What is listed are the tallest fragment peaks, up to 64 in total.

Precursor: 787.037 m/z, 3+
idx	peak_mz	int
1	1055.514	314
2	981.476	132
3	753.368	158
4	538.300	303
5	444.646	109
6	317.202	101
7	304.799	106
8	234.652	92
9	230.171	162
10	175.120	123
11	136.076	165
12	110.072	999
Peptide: [TMT6plex]-SYGSELDADHPGFTDTVYR (prob. 90%)
PTMs: a TMT 6/10/11-plex tag on the N-terminus; Molecular formula: C101[13C]4H152N25[15N]O36; Intensity explained: 89%; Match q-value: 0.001; Protein match: Phenylalanine-4-hydroxylase (pah, Q6PHI7); Termini: one end was not made by the enzyme
Peaks accounted for: 110.072 imm(H) | 1055.514 y9 | 538.300 y4 | 136.076 imm(Y) | 230.171 cleaved tag | 753.368 b5 | 981.476 b7 | 175.120 y1 | 317.202 b1

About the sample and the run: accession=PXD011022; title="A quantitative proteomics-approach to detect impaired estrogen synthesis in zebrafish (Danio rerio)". In terms of species, the sample is from Danio rerio. Peptides were generated by digestion with trypsin. The peptides were measured on Q Exactive.